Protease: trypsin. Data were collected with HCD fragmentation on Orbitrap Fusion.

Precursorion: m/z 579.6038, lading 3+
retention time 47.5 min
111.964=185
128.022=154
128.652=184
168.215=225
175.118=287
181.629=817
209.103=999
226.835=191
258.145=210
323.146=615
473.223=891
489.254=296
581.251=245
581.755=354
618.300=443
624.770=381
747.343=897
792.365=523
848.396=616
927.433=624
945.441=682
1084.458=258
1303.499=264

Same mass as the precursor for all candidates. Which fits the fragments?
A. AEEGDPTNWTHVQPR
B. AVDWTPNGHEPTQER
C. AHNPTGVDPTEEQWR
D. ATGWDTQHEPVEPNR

Answer: C

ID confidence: 99%
Fragment ions:
  209.10 b2
  747.34 y5
  473.22 y7 2+
  945.44 y7
  927.43 y7-H2O
  848.40 y6
  323.15 b3
  792.37 b8
  618.30 y4
  624.77 b12 2+
  489.25 y3
  175.12 y1
  258.15 int(TGV)